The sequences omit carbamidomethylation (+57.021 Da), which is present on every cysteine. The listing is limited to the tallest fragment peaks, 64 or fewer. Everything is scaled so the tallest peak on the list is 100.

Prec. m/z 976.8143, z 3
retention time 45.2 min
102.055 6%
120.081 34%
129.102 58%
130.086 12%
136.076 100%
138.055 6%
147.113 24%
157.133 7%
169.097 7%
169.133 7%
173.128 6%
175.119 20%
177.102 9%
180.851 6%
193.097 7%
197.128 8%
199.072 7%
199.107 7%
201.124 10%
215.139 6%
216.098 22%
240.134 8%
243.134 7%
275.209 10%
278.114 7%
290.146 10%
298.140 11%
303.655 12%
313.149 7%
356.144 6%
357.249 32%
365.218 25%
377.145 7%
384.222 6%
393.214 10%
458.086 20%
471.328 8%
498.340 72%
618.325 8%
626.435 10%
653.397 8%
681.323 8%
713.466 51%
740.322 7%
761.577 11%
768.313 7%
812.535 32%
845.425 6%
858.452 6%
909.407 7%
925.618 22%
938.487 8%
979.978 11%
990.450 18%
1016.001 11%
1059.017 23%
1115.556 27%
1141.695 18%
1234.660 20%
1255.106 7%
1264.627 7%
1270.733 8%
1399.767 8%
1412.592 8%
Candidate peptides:
#1 LSGSGPAELSAGEDEEEESELVSKPLLR - probable, 90%
PTMs: none
Formula: C123H202N32O50
Error: -1.3 ppm
Matched intensity: 39%
Backbone bonds with an ion: 13 of 27
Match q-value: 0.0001
From protein: Rho GTPase-activating protein 9 (ARHGAP9, Q9BRR9)
Residues: 466-493
Protein's organism: Homo sapiens
Precursor neutral mass: 2927.421 Da
Order taken from the database: L1-S2, G3-E8, S10-A11, G12-E16, S19-E20, P25-L27
Peaks accounted for:
102.055 6% <imm(E)>
120.081 34% <none>
129.102 58% <none>
130.086 12% <none>
136.076 100% <none>
138.055 6% <none>
147.113 24% <none>
157.133 7% <none>
169.097 7% <none>
169.133 7% <none>
173.128 6% <a2+>
175.119 20% <y1+>
177.102 9% <none>
180.851 6% <none>
193.097 7% <none>
197.128 8% <none>
199.072 7% <none>
199.107 7% <none>
201.124 10% <b2+>
215.139 6% <none>
216.098 22% <int(SAG)>
240.134 8% <b3-H2O+>
243.134 7% <none>
275.209 10% <none>
278.114 7% <none>
290.146 10% <none>
298.140 11% <int(PAE)>
303.655 12% <none>
313.149 7% <int(SGPA)>
356.144 6% <none>
357.249 32% <none>
365.218 25% <none>
377.145 7% <none>
384.222 6% <none>
393.214 10% <none>
458.086 20% <none>
471.328 8% <none>
498.340 72% <y4+>
618.325 8% <none>
626.435 10% <y5+>
653.397 8% <none>
681.323 8% <b8-H2O+>
713.466 51% <y6+>
740.322 7% <none>
761.577 11% <none>
768.313 7% <none>
812.535 32% <y7+>
845.425 6% <none>
858.452 6% <none>
909.407 7% <none>
925.618 22% <y8+>
938.487 8% <none>
979.978 11% <y17++>
990.450 18% <none>
1016.001 11% <none>
1059.017 23% <y19++>
1115.556 27% <y20++>
1141.695 18% <y10+>
1234.660 20% <none>
1255.106 7% <none>
1264.627 7% <none>
1270.733 8% <y11+>
1399.767 8% <y12+>
1412.592 8% <none>

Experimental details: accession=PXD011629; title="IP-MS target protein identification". Sample conditions: material: SDS-PAGE gel band of immunoprecipitate; treatment: immunoprecipitation with monoclonal antibody; extract: antibody pull-down, in-gel digest. The peptides come from proteins digested with trypsin. The data were collected using HCD fragmentation.